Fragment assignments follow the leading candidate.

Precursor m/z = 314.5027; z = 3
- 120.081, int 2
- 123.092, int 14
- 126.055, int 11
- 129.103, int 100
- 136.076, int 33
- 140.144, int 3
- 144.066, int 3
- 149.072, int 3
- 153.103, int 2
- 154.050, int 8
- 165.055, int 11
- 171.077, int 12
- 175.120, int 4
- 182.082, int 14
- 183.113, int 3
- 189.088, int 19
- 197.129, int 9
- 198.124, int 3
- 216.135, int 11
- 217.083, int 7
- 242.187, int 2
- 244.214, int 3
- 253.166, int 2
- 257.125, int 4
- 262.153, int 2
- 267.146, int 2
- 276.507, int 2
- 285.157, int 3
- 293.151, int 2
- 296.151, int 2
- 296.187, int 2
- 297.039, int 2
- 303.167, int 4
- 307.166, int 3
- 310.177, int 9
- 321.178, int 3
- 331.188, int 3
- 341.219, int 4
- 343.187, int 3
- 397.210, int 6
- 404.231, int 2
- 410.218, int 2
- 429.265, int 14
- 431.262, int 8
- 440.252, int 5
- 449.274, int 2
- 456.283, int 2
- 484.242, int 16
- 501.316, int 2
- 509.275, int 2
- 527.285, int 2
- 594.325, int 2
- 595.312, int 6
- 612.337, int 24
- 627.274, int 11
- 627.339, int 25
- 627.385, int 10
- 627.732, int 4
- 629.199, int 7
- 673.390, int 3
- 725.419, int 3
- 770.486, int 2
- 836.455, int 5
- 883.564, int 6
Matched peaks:
182.082: y1
310.177: y2
397.210: y3
484.242: y4
612.337: y5
725.419: y6
217.083: b2
293.151: y2-NH3
594.325: y5-H2O
595.312: y5-NH3
836.455: y7-H2O
440.252: b4-H2O
527.285: b5-H2O
189.088: a2
285.157: internal KSS-H2O
303.167: internal KSS
431.262: internal KSSK
136.076: immonium Y
Suggested sequence: SEIKSSKY 0.99
Calculated mass: 940.4866 Da
Share of listed intensity explained: 33%
From protein: Selenide, water dikinase 2 (SEPHS2, Q99611)
Protein's organism: Homo sapiens
Order taken from the database: S1-E2

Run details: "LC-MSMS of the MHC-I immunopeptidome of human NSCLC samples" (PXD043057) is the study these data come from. The sample material stems from Homo sapiens. The sample: material: lung tumor tissue; clinical group: non-small cell lung carcinoma; extract: MHC class I immunoprecipitation (W6/32), eluted peptides. Protease: none. The mass spectrometer was orbitrap.